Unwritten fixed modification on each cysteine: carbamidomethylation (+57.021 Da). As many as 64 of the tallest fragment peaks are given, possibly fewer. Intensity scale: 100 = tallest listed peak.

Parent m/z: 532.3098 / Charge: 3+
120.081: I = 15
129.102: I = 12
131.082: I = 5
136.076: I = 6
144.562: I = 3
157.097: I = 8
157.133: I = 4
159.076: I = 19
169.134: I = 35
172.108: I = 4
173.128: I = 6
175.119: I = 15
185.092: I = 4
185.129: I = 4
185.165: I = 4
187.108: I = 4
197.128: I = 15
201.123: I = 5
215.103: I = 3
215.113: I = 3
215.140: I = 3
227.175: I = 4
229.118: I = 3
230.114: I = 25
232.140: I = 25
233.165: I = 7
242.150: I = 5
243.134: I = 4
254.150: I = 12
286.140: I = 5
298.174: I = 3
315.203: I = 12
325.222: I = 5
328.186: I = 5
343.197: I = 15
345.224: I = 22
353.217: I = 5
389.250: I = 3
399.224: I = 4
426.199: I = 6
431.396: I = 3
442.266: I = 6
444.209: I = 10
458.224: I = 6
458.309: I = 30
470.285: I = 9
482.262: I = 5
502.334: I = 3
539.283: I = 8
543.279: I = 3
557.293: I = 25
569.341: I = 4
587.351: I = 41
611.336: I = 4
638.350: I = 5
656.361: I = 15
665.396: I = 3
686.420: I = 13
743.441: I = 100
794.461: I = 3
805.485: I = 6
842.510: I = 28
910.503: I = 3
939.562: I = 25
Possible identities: {"TGAIVDVPVGVELLGR": "very high"}
Mods: none; Formula: C71H123N19O22; Calculated mass: 1593.9090 Da; Precursor error: -0.9 ppm; From protein: ATP synthase subunit alpha (LOC127376068, A0A8C4HGE2); Protein's organism: Dicentrarchus labrax; Order taken from the database: T1-G2
Marked peaks: internal-VG-CO at 129.102, a2 at 131.082, internal-VG at 157.097, internal-AI-CO at 157.133, b2 at 159.076, internal-VP-CO at 169.134, y1 at 175.119, internal-AI at 185.129, internal-VD-CO at 187.108, internal-VP at 197.128, internal-VE-CO at 201.123, internal-VD at 215.103, y2-NH3 at 215.113, internal-EL-CO at 215.140, internal-LL at 227.175, internal-VE at 229.118, b3 at 230.114, y2 at 232.140, internal-GAI at 242.150, internal-EL at 243.134, internal-PVG at 254.150, internal-GVE at 286.140, a4 at 315.203, internal-IVD at 328.186, b4 at 343.197, y3 at 345.224, internal-VPVG at 353.217, internal-AIVD at 399.224, b5 at 442.266, y4 at 458.309, y9²⁺ at 470.285, internal-PVGVE at 482.262, b6-H2O at 539.283, b6 at 557.293, y5-H2O at 569.341, y5 at 587.351, b7-H2O at 638.350, b7 at 656.361, y6 at 686.420, y7 at 743.441, y8 at 842.510, y9 at 939.562

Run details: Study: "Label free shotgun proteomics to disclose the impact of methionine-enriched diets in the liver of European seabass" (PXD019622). The sample was obtained from Dicentrarchus labrax. The protease used was trypsin. The instrument was Q Exactive.